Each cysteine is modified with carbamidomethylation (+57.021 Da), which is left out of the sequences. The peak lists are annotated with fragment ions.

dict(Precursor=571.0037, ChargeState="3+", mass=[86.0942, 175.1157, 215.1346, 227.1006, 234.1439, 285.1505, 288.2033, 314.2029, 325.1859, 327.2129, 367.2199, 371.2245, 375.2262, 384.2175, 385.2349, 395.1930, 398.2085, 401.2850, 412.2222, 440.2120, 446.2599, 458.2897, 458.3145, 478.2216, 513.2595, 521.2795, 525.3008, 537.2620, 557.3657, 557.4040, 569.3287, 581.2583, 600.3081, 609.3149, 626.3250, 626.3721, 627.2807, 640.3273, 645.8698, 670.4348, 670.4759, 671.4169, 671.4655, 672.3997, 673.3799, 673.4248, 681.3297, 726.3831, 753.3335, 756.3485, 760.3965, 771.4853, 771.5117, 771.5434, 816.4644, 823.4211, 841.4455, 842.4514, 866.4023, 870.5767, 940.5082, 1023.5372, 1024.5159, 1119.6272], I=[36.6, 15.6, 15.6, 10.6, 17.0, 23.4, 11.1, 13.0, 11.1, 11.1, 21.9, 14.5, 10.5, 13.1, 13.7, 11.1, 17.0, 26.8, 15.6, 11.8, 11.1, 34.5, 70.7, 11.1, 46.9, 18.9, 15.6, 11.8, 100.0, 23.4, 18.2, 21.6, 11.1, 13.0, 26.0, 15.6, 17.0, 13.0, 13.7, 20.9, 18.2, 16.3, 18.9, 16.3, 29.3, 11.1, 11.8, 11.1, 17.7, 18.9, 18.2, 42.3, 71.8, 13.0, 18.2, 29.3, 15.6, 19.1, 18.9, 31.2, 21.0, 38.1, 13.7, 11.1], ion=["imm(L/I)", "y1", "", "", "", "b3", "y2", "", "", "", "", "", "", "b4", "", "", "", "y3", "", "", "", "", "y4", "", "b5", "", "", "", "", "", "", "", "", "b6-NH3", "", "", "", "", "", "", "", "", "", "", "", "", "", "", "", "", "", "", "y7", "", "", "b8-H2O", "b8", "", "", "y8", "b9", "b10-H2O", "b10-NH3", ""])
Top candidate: IGNVEISQVTIVGIIR (99%)
Modified residues: none
Error: -8.6 ppm
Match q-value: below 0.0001
From protein: Replication protein A 32 kDa subunit (RPA2, P15927)
Location: 66-81
Precursor neutral mass: 1709.989 Da
Order not fixed by the main ion series: I1-N3, I6-Q8, T10-V12

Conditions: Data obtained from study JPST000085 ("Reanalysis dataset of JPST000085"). Sample species: Homo sapiens. Deep single-shot proteome profiling of a human induced pluripotent stem cell line using a two-meter monolithic silica C18 capillary column without prefractionation. There are no experimental groups; runs appear to be repeated analyses of three samples. Recorded for this sample: strain: 585A1 induced pluripotent stem cell line; material: cells. Protein cleavage by trypsin. What were the spectra measured on? TripleTOF 5600.